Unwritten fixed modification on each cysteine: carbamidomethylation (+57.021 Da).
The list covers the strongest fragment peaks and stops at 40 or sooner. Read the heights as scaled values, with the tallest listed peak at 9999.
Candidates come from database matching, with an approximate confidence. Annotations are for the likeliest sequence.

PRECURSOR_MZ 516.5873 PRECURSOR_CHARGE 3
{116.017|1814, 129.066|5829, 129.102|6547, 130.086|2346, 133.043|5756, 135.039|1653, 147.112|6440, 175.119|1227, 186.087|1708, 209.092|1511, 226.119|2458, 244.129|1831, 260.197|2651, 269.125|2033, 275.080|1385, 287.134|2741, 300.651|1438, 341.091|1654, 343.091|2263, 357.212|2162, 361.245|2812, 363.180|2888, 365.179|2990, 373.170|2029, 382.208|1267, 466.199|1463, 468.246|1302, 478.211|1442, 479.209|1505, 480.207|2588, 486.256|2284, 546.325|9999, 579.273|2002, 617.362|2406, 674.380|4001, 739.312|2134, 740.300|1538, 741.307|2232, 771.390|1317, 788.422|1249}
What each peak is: 147.112 = y1; 260.197 = y2; 361.245 = y3; 546.325 = y5; 617.362 = y6; 674.380 = y7; 788.422 = y8; 244.129 = b2; 373.170 = b3; 486.256 = b4; 300.651 = b5(2+); 466.199 = b8(2+); 129.102 = y1-H2O; 130.086 = y1-NH3; 771.390 = y8-NH3; 226.119 = b2-H2O; 468.246 = b4-H2O; 129.066 = int. GA; 186.087 = int. GQ; 269.125 = int. GQT-H2O; 275.080 = int. NC; 287.134 = int. GQT; 133.043 = immonium C(cam)
Best candidate: DKELNCNGAGQTIK
Probability: 99%
Modified residues: only the fixed ones; Formula: C62H106N20O24S; Precursor error: -0.6 ppm; Cleavages seen: 11 of 13; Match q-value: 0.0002; From protein: Venom factor isoform X1 (LOC106592053, A0ABM3DZ83); Residues: 1258-1271; Taxon: Salmo salar

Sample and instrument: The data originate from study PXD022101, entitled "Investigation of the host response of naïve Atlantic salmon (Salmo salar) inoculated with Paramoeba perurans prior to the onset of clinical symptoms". The specimen is from Salmo salar. Sample details: material: blood serum. Protein cleavage by trypsin. The peptide ions were fragmented by HCD; the mass spectrometer was Q Exactive.